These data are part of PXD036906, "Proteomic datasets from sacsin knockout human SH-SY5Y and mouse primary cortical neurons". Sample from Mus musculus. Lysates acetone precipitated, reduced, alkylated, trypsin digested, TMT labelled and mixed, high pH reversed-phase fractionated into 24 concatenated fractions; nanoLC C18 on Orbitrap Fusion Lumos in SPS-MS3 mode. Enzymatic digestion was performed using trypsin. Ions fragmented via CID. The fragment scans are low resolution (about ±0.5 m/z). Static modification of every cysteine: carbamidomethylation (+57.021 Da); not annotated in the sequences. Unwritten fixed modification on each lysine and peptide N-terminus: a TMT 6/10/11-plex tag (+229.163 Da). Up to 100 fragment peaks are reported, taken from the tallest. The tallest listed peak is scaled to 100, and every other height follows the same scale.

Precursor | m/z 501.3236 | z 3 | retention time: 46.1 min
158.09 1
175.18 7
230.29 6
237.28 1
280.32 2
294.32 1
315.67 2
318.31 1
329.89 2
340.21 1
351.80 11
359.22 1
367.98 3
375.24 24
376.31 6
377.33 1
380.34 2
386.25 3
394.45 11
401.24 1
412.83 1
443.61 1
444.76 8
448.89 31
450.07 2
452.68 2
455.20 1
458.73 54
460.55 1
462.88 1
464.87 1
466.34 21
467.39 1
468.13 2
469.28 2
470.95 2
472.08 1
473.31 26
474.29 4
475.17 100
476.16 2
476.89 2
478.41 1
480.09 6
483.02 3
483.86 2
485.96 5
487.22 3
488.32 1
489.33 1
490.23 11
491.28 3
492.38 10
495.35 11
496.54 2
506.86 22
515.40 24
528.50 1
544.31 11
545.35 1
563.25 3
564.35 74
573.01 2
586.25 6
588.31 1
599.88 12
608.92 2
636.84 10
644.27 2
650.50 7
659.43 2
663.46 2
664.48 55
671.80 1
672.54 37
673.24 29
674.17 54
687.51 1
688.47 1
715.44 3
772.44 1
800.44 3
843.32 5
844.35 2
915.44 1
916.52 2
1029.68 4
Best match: KAEEIPK [99%]
Elemental formula: C60[13C]12H123N12[15N]3O18
Calculated mass: 1500.9484 Da
Mass error: +0.4 ppm
Matched intensity: 28%
Source protein: Centrosomal protein of 170 kDa (Cep170, Q6A065)
Protein positions: 803-809
Neutral mass: 1500.949 Da
Residues the ladder does not order: K1-A2
Fragment matches: b2++ (329.89), b3++ (394.45), b4++ or y6++ (458.73), y2+ (473.31), y2+ iso1 (474.29), parent-H2O+++ (495.35), b5++ (515.40), b6++ (564.35), y3+ (586.25), y4+ (715.44), b4+ (916.52), b5+ (1029.68)